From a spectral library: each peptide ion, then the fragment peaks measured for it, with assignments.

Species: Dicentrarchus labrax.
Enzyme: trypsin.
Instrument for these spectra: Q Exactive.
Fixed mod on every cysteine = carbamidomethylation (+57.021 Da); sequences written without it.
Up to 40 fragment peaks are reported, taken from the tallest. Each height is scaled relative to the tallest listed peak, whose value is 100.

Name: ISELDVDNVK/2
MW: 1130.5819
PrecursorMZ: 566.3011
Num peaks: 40
84.045 15 imm E-H2O
84.081 16 imm K-NH3
86.097 100 imm L/I
92.482 6
101.071 7
102.055 12 imm E
110.072 6
110.680 4
120.081 16
129.102 17 y1-H2O
130.086 6 y1-NH3
136.076 10
144.563 4
147.113 13 y1
171.113 4
173.128 15 a2
175.119 6
183.113 13 b2-H2O
187.145 15
189.087 4 int(SE-CO)
197.129 4
199.071 8 int(SE-H2O)
201.124 8 b2
215.139 17
217.081 4 int(SE)
312.155 12 b3-H2O
330.166 5 b3
355.162 4
360.225 8 y3
408.698 6
448.194 4
475.251 8 y4
543.241 6
574.320 10 y5
689.347 14 y6
802.429 10 y7
816.387 7
931.477 5 y8
1018.502 6 y9
1019.502 6 y9 isotope
Est. probability: 0.99

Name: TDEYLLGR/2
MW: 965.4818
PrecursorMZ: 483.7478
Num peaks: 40
70.066 28
72.081 54
74.061 35 a1
84.045 13 imm E-H2O
84.081 84
86.097 100 imm L/I
102.055 22 imm E
104.053 6
110.071 30
120.081 70
129.066 8
129.102 82
130.065 6
130.086 22
136.075 39 imm Y
143.118 6
145.097 11
147.113 26
159.091 6
171.076 21
173.128 7
175.119 13 y1
189.087 19 a2
195.088 5
197.165 5
204.134 12
217.081 43 b2
221.077 8
232.140 18 y2
233.164 9
245.077 7
265.118 5
294.180 9
345.223 23 y3
346.123 9 b3
458.308 25 y4
551.270 7
621.370 27 y5
725.393 6
750.415 12 y6
Est. probability: 0.99